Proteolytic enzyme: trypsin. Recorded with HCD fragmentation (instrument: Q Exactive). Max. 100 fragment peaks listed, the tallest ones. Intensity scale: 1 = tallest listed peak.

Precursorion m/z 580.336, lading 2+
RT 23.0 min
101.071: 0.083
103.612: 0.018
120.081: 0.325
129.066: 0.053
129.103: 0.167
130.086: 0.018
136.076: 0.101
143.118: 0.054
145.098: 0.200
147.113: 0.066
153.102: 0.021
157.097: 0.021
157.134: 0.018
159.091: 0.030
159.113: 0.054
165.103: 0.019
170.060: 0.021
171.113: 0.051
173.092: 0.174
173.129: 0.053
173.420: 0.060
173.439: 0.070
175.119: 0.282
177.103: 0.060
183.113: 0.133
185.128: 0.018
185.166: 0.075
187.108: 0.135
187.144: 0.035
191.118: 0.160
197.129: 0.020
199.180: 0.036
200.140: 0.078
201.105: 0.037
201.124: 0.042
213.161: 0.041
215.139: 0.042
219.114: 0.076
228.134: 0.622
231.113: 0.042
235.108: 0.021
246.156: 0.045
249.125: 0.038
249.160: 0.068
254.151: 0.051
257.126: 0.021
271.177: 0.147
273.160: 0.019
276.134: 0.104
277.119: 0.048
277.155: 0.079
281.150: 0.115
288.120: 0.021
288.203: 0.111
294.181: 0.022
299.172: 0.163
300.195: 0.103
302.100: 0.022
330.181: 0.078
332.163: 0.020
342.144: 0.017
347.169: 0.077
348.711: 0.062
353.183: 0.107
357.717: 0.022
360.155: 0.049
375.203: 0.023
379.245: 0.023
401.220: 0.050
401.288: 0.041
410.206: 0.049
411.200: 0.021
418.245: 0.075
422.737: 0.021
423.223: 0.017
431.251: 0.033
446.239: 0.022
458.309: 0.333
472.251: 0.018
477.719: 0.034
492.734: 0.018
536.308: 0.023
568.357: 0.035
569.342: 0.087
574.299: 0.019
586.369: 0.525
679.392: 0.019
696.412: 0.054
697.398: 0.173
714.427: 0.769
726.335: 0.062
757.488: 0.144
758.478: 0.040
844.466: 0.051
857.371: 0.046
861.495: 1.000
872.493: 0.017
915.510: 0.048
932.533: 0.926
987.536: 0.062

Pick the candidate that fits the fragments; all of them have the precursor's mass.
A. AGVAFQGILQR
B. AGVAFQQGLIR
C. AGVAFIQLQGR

Answer: B
Number of matched b and y ions: 12 for A, 15 for B and 10 for C.

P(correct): 99%
Explained peaks: 175.119 y1; 288.203 y2; 401.288 y3; 458.309 y4; 586.369 y5; 714.427 y6; 357.717 y6(2+); 861.495 y7; 431.251 y7(2+); 932.533 y8; 129.066 b2; 228.134 b3; 299.172 b4; 446.239 b5; 574.299 b6; 271.177 y2-NH3; 569.342 y5-NH3; 697.398 y6-NH3; 844.466 y7-NH3; 422.737 y7-NH3(2+); 915.510 y8-NH3; 101.071 a2; 200.140 a3; 418.245 a5; 129.103 internal GV-CO; 143.118 internal VA-CO; 157.097 internal GV; 171.113 internal VA; 191.118 internal AF-CO; 219.114 internal AF; 257.126 internal QQ; 276.134 internal FQ; 347.169 internal AFQ; 375.203 internal GVAF; 120.081 Imm-F